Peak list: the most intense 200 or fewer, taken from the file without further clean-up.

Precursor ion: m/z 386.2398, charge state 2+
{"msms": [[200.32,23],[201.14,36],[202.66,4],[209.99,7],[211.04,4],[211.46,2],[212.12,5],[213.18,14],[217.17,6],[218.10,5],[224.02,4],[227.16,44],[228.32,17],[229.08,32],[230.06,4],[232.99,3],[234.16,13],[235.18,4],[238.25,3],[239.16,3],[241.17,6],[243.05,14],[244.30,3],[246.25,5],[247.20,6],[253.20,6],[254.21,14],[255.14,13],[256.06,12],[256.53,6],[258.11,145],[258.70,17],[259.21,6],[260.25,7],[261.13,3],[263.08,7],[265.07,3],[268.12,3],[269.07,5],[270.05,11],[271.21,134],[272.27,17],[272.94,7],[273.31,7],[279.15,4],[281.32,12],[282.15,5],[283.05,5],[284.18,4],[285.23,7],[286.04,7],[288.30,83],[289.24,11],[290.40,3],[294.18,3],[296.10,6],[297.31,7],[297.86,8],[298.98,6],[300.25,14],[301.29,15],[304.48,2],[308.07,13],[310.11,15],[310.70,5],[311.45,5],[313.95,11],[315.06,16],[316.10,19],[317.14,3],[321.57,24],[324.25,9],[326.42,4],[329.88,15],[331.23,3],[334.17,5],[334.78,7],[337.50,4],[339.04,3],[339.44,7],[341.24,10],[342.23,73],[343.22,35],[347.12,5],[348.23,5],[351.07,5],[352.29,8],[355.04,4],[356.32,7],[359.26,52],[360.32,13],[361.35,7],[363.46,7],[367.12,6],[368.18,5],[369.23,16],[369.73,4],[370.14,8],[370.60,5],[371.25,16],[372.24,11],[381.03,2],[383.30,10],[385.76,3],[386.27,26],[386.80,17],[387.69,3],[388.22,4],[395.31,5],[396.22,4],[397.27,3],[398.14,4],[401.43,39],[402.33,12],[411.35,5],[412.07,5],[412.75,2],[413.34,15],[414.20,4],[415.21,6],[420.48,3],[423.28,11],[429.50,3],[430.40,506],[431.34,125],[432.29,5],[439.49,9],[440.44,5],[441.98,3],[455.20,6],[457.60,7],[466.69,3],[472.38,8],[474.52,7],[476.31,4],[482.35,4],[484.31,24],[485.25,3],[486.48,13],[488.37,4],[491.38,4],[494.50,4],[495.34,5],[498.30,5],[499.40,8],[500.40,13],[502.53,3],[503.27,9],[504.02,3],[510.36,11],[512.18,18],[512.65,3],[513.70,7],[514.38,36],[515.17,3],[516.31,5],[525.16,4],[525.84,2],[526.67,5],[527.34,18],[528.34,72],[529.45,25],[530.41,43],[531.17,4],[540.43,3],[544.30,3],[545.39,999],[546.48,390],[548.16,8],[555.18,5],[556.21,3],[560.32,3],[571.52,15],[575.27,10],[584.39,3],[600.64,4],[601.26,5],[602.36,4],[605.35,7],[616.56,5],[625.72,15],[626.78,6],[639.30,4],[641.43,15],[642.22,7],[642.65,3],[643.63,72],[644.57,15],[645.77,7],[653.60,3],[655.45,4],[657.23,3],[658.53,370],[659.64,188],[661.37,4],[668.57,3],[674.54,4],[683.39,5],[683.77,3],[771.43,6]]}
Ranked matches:
#1 LLDAAIR (0.95)
Modifications: none
Monoisotopic mass: 770.4650 Da
Error: +0.0 ppm
Explained intensity: 63%
Bonds covered: 5 of 6
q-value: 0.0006
Precursor neutral mass: 770.465 Da
Peak identities: y2 288.30, y3 359.26, y4 430.40, y5 545.39, y6 658.53, b2 227.16, b5 484.31, y2-NH3 271.21, y5-NH3 528.34, y3 isotope 360.32, y4 isotope 431.34, b5 isotope 485.25, y5-NH3 isotope 529.45, y5 isotope 546.48, y6 isotope 659.64

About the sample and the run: Sample organism: Arabidopsis thaliana. Sample conditions: genotype: DCS4 overexpression (Flag tag); treatment: immunoprecipitation bait DCS4 (Flag tag). Proteins were cut into peptides with trypsin. Spectra were acquired by HCD fragmentation; the instrument was Orbitrap Fusion. Fragment masses are of low resolution, good to about 0.5 m/z.